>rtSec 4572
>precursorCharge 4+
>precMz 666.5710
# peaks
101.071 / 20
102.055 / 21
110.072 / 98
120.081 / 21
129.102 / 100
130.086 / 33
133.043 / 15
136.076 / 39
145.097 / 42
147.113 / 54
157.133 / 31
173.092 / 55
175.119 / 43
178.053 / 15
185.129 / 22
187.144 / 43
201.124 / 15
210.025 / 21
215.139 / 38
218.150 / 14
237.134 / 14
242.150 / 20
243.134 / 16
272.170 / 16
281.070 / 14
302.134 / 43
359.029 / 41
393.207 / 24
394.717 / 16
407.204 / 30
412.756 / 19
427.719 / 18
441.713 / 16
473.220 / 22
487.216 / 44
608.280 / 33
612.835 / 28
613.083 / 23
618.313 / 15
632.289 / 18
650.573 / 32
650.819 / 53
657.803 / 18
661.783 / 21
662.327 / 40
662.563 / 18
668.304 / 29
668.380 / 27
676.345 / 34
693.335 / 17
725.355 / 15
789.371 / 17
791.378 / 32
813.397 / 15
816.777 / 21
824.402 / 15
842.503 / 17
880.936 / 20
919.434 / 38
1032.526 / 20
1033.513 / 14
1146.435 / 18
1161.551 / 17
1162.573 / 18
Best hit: YRDAGLHC[Carbamidomethyl]LELGHTGEAGPHAM[Oxidation]VR (90%)
Mods: carbamidomethylation on C8 and oxidation on M22; Theoretical neutral mass: 2662.2493 Da; Species: Homo sapiens
Peaks accounted for:
110.072  immonium H
650.819  parent-CH4SO++++ M+1
487.216  b8++
175.119  y1+
136.076  immonium Y
676.345  b6+
608.280  b10++
650.573  parent-CH4SO++++
407.204  b7++
668.304  y13++
102.055  immonium E
242.150  int. AGL
427.719  y8++
693.335  b12++
789.371  y15++
133.043  immonium C(cam)
813.397  b7+

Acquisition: Taxon: Homo sapiens. Sample conditions: strain: primary erythroid progenitor (CFU-E) cells; material: whole cell lysate; clinical group: healthy donor; treatment: unstimulated, growth factor deprived; method: label-free LC-MS/MS, Q Exactive. The digesting enzyme was trypsin. The fragments were produced by HCD.